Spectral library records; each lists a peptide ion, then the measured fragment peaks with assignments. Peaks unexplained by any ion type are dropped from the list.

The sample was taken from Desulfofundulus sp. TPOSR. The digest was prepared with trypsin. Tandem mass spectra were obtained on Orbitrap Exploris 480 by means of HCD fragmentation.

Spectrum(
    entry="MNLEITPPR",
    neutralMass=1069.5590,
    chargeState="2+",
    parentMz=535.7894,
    ions=[(104.053,59,"imm M"),(175.120,11,"y_1"),(199.109,10,"int(TP)"),(200.141,10,"int(NL-CO)"),(215.141,9,"int(IT)"),(228.136,15,"int(NL)"),(229.066,12,"b_2-NH3"),(243.135,11,"int(LE)"),(246.092,89,"b_2"),(352.199,14,"y_3-NH3"),(359.177,24,"b_3"),(369.227,52,"y_3"),(470.275,71,"y_4"),(471.194,9,"b_4-NH3"),(488.219,13,"b_4"),(583.359,100,"y_5"),(694.392,9,"y_6-H2O"),(712.402,100,"y_6"),(799.414,8,"b_7"),(825.488,68,"y_7"),(939.529,24,"y_8")]
)
P(correct): 99%

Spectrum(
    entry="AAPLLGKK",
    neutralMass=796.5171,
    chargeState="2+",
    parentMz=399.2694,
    ions=[(115.087,27,"a_2"),(129.103,14,"y_1-H2O"),(130.087,3,"y_1-NH3"),(143.082,19,"b_2"),(147.113,6,"y_1"),(183.150,15,"int(PL-CO)"),(186.124,3,"int(GK)"),(211.145,12,"int(PL)"),(240.136,2,"b_3"),(275.210,2,"y_2"),(299.211,3,"int(LGK)"),(324.229,3,"int(PLL)"),(328.230,100,"y_6(2+)"),(332.231,7,"y_3"),(363.750,6,"y_7(2+)"),(427.308,2,"y_4-H2O"),(445.315,25,"y_4"),(509.346,6,"int(PLLGK)"),(558.399,17,"y_5"),(655.454,54,"y_6"),(726.488,2,"y_7")]
)
P(correct): 99%

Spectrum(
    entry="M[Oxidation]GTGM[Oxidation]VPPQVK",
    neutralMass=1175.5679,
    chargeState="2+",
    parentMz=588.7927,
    ions=[(129.103,16,"y_1-H2O"),(147.114,11,"y_1"),(205.066,25,"b_2"),(306.116,6,"b_3"),(323.172,11,"int(PPQ)"),(422.241,7,"int(VPPQ)"),(446.175,6,"b_5-CH4SO"),(471.297,15,"y_4"),(477.761,7,"y_9-H2O(2+)"),(478.256,8,"y_9-NH3(2+)"),(545.241,7,"b_6-CH4SO"),(556.796,8,"precursor-CH4SO(2+)"),(568.348,100,"y_5"),(579.792,11,"precursor-H2O(2+)"),(667.418,14,"y_6"),(807.477,8,"y_8-CH4SO"),(871.473,23,"y_8")]
)
P(correct): 99%

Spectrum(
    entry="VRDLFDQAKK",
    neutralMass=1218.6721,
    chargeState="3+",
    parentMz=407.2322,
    ions=[(101.071,10,"imm Q"),(120.081,100,"imm F"),(129.103,55,"y_1-H2O"),(130.087,9,"y_1-NH3"),(147.114,15,"y_1"),(200.141,9,"int(AK)"),(229.144,12,"y_4-NH3(2+)"),(244.094,8,"int(DQ)"),(275.209,8,"y_2"),(295.169,6,"y_5(2+)"),(346.247,14,"y_3"),(371.206,37,"b_3"),(456.296,22,"y_4-H2O"),(457.282,18,"y_4-NH3"),(474.306,10,"y_4"),(484.290,76,"b_4"),(572.306,7,"y_5-NH3"),(589.333,29,"y_5"),(603.366,6,"a_5"),(631.358,17,"b_5"),(736.407,4,"y_6"),(746.389,22,"b_6")]
)
P(correct): 99%